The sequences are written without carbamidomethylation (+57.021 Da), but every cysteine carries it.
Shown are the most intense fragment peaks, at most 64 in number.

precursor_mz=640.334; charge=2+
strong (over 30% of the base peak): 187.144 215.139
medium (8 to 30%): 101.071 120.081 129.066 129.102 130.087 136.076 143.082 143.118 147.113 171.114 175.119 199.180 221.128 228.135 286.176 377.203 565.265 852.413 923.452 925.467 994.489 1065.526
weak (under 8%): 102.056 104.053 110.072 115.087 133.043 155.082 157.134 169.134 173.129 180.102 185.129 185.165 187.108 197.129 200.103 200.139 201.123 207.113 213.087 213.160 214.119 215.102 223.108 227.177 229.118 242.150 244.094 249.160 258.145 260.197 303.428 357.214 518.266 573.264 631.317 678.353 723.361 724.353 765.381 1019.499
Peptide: TLAAASSLGM[Oxidation]AE[Methyl]K
Assignment confidence: 85%
Modified residues: oxidation on M10 and methylation on E12 | Calculated mass: 1278.6490 Da | Share of listed intensity explained: 63% | Cleavages seen: 8 of 12 | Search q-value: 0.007 | Measured neutral mass: 1278.653 Da | Residues whose order the peaks leave open: T1-L2, G9-E12
Fragment assignments: 147.11 = y1 | 565.27 = y5 | 678.35 = y6 | 765.38 = y7 | 852.41 = y8 | 923.45 = y9 | 994.49 = y10 | 1065.53 = y11 | 215.14 = b2 | 286.18 = b3 | 357.21 = b4 | 129.10 = y1-H2O | 130.09 = y1-NH3 | 197.13 = b2-H2O | 187.14 = a2 | 115.09 = internal AA-CO | 143.08 = internal AA | 143.12 = internal LG-CO | 157.13 = internal LA-CO | 171.11 = internal LG | 173.13 = internal SL-CO | 185.13 = internal LA | 187.11 = internal AE[Methyl]-CO | 201.12 = internal SL | 214.12 = internal AAA | 215.10 = internal AE[Methyl] | 258.15 = internal SLG | 104.05 = imm(M)

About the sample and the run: Enzyme: trypsin. Note that fragmentation was by HCD.